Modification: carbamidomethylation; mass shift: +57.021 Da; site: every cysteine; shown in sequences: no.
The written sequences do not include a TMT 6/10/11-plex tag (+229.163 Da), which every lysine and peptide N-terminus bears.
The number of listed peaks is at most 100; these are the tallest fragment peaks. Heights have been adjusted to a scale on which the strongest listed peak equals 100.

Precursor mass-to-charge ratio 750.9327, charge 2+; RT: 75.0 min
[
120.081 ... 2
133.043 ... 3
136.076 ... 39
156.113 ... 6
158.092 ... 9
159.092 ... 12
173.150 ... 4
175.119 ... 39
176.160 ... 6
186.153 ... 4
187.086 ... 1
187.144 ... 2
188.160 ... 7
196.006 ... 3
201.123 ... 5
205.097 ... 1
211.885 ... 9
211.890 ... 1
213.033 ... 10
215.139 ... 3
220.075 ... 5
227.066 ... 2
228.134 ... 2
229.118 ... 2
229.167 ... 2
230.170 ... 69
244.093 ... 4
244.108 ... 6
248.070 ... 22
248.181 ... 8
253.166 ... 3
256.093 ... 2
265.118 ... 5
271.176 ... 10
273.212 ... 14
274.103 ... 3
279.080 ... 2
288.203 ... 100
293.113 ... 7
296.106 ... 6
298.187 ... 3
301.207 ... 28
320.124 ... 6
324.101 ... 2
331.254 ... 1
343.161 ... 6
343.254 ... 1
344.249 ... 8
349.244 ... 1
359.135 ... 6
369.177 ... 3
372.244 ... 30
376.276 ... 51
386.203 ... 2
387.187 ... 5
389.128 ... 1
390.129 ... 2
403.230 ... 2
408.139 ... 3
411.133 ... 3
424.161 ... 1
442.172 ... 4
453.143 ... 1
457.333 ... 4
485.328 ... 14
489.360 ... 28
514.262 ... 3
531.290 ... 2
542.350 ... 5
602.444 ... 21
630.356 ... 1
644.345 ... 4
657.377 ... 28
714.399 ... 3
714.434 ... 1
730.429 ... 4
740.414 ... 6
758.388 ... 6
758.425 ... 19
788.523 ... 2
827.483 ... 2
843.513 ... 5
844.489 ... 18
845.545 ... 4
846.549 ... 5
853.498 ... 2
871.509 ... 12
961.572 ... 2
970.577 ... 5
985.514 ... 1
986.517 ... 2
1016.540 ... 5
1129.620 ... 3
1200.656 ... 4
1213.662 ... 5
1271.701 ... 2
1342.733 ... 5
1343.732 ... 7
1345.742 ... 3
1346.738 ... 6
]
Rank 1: AAIGDTLVQDIR, 0.99
Elemental formula: C62[13C]4H114N17[15N]O21; Calculated monoisotopic mass: 1499.8510 Da; Bonds covered: 11 of 11
Annotated peaks:
| m/z | ion |
|---|---|
| 175.119 | y1 |
| 288.203 | y2 |
| 403.230 | y3 |
| 531.290 | y4 |
| 630.356 | y5 |
| 844.489 | y7 |
| 1016.540 | y9 |
| 1129.620 | y10 |
| 1200.656 | y11 |
| 301.207 | b1 |
| 372.244 | b2 |
| 485.328 | b3 |
| 542.350 | b4 |
| 657.377 | b5 |
| 758.425 | b6 |
| 871.509 | b7 |
| 970.577 | b8 |
| 1213.662 | b10 |
| 158.092 | y1-NH3 |
| 271.176 | y2-NH3 |
| 386.203 | y3-NH3 |
| 514.262 | y4-NH3 |
| 740.414 | b6-H2O |
| 853.498 | b7-H2O |
| 273.212 | a1 |
| 344.249 | a2 |
| 457.333 | a3 |
| 730.429 | a6 |
| 843.513 | a7 |
| 187.144 | internal TL-CO |
| 201.123 | internal DI-CO |
| 215.139 | internal TL |
| 228.134 | internal VQ |
| 229.118 | internal DI |
| 244.093 | internal QD |
| 256.093 | internal GDT-H2O |
| 274.103 | internal GDT |
| 343.161 | internal VQD |
| 387.187 | internal IGDT |
| 230.170 | whole tag |

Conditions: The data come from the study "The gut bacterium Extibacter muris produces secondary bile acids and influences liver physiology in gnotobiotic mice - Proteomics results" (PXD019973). The sample was taken from Mus musculus. Conditions of this sample: material: liver. Peptides were generated by digestion with trypsin. Mass spectrometer used: Q Exactive HF.